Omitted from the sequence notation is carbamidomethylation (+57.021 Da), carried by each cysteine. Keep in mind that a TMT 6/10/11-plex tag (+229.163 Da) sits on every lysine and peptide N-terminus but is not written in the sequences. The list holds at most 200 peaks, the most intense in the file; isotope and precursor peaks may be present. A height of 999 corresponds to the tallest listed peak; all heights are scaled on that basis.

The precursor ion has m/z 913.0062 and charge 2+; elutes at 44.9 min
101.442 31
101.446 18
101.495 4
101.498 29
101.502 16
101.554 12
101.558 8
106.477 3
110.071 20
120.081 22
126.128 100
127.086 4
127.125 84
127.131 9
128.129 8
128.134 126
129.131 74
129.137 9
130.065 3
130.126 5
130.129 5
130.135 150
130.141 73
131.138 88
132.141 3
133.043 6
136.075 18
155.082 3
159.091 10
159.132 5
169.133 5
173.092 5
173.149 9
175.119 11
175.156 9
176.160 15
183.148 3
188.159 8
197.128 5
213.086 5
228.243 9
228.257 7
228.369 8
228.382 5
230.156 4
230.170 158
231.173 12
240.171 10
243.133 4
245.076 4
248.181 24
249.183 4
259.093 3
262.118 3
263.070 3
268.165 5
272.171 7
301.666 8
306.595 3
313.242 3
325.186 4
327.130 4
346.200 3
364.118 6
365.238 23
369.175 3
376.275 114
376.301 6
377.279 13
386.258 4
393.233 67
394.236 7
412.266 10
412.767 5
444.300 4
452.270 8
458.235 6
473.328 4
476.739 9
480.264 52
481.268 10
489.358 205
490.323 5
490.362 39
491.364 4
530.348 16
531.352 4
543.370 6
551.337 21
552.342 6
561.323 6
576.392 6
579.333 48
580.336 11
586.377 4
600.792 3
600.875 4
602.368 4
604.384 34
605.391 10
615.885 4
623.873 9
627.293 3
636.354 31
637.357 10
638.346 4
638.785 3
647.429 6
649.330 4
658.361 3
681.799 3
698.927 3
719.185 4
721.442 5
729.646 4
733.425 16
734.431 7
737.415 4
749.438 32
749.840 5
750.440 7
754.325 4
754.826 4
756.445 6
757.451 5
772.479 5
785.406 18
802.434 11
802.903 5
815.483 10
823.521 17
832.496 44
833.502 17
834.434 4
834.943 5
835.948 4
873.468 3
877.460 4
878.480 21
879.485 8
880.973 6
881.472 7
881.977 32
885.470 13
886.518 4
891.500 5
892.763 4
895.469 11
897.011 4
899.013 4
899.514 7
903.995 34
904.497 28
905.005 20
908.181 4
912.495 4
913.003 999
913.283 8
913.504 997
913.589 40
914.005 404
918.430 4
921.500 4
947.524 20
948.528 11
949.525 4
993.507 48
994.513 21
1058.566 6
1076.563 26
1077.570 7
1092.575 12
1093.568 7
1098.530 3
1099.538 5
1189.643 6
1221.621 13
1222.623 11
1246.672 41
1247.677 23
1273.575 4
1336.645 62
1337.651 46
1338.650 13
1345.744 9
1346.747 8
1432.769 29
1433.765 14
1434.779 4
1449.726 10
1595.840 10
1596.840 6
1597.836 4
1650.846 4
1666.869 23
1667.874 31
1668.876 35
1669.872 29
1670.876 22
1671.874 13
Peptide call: YSVGIEDVEDLK (near certain)
Modifications: only the fixed ones; Molecular formula: C76[13C]8H135N15[15N]2O27; Theoretical neutral mass: 1823.9922 Da; Precursor error: +3.1 ppm; Backbone bonds with an ion: 11 of 11; Observed mass: 1823.998 Da; Order taken from the database: none
Assignments: tag reporter (126.128), tag reporter (127.125), tag reporter (127.131), tag reporter (128.129), tag reporter (128.134), tag reporter (129.131), tag reporter (129.137), tag reporter (130.129), tag reporter (130.135), tag reporter (130.141), tag reporter (131.138), tag reporter isotope (132.141), Imm-Y (136.075), intact tag (230.170), intact tag isotope (231.173), internal IE (243.133), internal ED (245.076), a_1 (365.238), y_1 (376.275), y_1 isotope (377.279), b_1 (393.233), b_1 isotope (394.236), a_2 (452.270), b_2 (480.264), b_2 isotope (481.268), y_2 (489.358), y_2 isotope (490.362), y_2 2nd isotope (491.364), a_3 (551.337), a_3 isotope (552.342), b_3-H2O (561.323), b_3 (579.333), b_3 isotope (580.336), y_3-H2O (586.377), y_3 (604.384), y_3 isotope (605.391), b_4 (636.354), b_4 isotope (637.357), a_5 (721.442), y_4 (733.425), y_4 isotope (734.431), b_5 (749.438), b_5 isotope (750.440), y_5 (832.496), y_5 isotope (833.502), b_6 (878.480), b_6 isotope (879.485), parent-H2O++ (903.995), parent-H2O++ isotope (904.497), parent-H2O++ 2nd isotope (905.005), parent++ (913.003), parent++ isotope (913.504), parent++ 2nd isotope (914.005), y_6 (947.524), y_6 isotope (948.528), y_6 2nd isotope (949.525), b_7 (993.507), b_7 isotope (994.513), y_7 (1076.563), y_7 isotope (1077.570), b_8 (1092.575), y_8 (1189.643), b_9 (1221.621), b_9 isotope (1222.623), y_9 (1246.672), y_9 isotope (1247.677), b_10 (1336.645), b_10 isotope (1337.651), b_10 2nd isotope (1338.650), y_10 (1345.744), y_10 isotope (1346.747), y_11 (1432.769), y_11 isotope (1433.765), y_11 2nd isotope (1434.779), b_11 (1449.726)

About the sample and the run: Derived from Oceanidesulfovibrio marinus. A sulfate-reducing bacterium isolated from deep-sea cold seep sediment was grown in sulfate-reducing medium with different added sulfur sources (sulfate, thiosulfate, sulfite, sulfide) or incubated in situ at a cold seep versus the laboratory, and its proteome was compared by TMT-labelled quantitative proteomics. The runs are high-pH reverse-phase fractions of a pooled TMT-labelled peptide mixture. The peptides come from proteins digested with trypsin. MS2 spectra: HCD, acquired on Q Exactive Plus.